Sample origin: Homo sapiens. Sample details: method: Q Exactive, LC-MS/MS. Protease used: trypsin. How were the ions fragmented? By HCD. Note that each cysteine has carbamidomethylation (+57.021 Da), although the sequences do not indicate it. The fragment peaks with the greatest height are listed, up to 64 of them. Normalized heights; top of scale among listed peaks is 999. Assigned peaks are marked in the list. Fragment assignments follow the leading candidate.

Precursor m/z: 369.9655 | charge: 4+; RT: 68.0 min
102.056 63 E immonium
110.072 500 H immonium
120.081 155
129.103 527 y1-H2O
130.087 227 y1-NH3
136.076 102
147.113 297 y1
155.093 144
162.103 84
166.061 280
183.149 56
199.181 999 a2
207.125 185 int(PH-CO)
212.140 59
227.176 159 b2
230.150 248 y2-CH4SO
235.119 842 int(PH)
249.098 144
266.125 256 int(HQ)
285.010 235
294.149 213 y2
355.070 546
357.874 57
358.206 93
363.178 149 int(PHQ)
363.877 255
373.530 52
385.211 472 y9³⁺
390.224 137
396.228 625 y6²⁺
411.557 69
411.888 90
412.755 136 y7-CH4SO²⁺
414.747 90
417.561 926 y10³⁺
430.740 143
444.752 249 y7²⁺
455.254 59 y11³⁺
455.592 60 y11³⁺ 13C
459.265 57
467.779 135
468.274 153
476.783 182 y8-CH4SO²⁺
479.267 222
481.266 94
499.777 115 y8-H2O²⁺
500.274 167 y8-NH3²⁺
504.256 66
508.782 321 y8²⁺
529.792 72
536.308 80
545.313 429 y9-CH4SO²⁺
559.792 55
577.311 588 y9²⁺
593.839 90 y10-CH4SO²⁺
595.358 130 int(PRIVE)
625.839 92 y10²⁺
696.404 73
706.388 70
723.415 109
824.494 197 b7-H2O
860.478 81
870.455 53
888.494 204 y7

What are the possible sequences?
LLPHQPRIVEM(+15.99)K
Est. probability: 0.99

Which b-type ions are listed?
b2.

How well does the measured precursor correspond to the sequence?
Calc. m/z 369.9643, error +3.1 ppm.